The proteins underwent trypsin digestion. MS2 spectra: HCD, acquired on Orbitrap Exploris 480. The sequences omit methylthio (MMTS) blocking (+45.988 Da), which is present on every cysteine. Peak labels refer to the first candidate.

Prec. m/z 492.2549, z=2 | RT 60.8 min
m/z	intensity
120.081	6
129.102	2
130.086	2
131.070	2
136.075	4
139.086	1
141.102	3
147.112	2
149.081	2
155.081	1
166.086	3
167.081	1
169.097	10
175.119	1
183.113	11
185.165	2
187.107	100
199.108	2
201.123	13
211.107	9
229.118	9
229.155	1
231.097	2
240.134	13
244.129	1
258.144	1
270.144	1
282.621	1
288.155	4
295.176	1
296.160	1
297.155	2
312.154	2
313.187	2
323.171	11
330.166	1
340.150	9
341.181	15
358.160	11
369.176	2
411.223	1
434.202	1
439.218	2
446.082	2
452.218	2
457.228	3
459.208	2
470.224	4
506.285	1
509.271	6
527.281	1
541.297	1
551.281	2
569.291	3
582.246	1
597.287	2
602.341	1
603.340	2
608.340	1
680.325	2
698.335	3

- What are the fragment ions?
    169.097 y2-H2O
  187.107 y2
  199.108 int TP
  201.123 a2
  211.107 b2-H2O
  229.118 b2
  240.134 int PAA
  244.129 int AAT
  270.144 y3-H2O
  288.155 y3
  330.166 a3
  340.150 b3-H2O
  341.181 y4-H2O
  358.160 b3
  439.218 b4-H2O
  457.228 b4
  509.271 y6-H2O
  527.281 y6
  608.340 y7-H2O

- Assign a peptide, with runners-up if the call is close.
  #1 EVEVPAATPA (0.99)